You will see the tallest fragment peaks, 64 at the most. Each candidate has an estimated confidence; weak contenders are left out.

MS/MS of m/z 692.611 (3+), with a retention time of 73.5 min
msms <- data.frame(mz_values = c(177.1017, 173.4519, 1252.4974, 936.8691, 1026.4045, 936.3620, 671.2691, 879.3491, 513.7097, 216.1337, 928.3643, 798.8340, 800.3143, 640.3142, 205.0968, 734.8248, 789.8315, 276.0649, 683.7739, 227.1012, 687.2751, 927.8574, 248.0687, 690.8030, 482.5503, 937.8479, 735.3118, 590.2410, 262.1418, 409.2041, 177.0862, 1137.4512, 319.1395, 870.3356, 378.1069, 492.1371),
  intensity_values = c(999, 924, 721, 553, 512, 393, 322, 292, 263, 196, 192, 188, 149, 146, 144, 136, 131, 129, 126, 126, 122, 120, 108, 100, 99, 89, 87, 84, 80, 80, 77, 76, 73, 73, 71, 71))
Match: GFNC[+58.0055]ESKPEPEETC[+58.0055]FDK (almost certain, 99%)
Mods: carboxymethylation on C4 and carboxymethylation on C14
Matched intensity: 76%
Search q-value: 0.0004
Species: Mus musculus
Precursor neutral mass: 2074.811 Da
Order not shown by the fragments: G1-F2, E5-S6, P8-E9, P10-E11, T13-C14, D16-K17
Assignments: 177.1017 (a2); 205.0968 (b2); 216.1337 (internal SK); 227.1012 (internal PE); 248.0687 (internal NC[+58.0055]-CO); 262.1418 (y2); 276.0649 (internal NC[+58.0055]); 319.1395 (b3); 409.2041 (y3); 492.1371 (internal NC[+58.0055]ES); 513.7097 (y8^2); 671.2691 (y5); 690.8030 (y11^2); 789.8315 (y13-H2O^2); 798.8340 (y13^2); 800.3143 (y6); 870.3356 (y14-H2O^2); 879.3491 (y14^2); 927.8574 (y15-NH3^2); 928.3643 (y15-NH3^2+i); 936.3620 (y15^2); 936.8691 (y15^2+i); 1026.4045 (y8); 1137.4512 (y9-H2O); 1252.4974 (y10)

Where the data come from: Source organism: Mus musculus. Cleaved with trypsin. Analysis was carried out on Orbitrap Fusion.